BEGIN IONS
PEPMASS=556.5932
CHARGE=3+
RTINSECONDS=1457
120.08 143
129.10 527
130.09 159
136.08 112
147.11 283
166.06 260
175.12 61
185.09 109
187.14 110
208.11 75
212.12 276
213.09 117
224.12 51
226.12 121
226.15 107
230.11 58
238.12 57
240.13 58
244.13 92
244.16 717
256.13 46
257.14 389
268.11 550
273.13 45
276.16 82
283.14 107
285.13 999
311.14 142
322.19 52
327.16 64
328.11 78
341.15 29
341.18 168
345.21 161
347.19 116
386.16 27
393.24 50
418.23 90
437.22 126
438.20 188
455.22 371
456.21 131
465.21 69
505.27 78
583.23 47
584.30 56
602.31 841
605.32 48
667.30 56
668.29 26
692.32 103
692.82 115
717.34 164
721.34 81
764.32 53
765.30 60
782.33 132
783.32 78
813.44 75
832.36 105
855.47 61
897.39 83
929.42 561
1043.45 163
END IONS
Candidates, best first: {"FHPDKNPDDPSAAEK": "near certain"}
PTMs: none
Monoisotopic mass: 1666.7587 Da
Protein match: DNAJC5 (MEDL_24286, A0A8S3RV80)
Position in protein: 40-54
Peak labels: immonium F at 120.08, y1-H2O+ at 129.10, y1-NH3+ at 130.09, y1+ at 147.11, int PS at 185.09, int PD at 213.09, int SAA at 230.11, int PSA-H2O at 238.12, y5-H2O++ at 244.13, int PSA at 256.13, a2+ at 257.14, y2+ at 276.16, b2+ at 285.13, int PSAA at 327.16, int PDD at 328.11, int PDK at 341.18, y3+ at 347.19, y4+ at 418.23, int PDKN at 455.22, y9-H2O++ at 456.21, y9++ at 465.21, y5+ at 505.27, int PDDPSA at 583.23, y6-H2O+ at 584.30, y6+ at 602.31, y13++ at 692.32, y13++ iso1 at 692.82, y7+ at 717.34, b6-H2O+ at 721.34, y8+ at 832.36, y9+ at 929.42, y10+ at 1043.45

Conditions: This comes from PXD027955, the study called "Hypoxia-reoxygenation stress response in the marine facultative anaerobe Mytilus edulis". The sample is from Mytilus edulis. Enzyme: trypsin. Measurements were performed with Q Exactive as the instrument.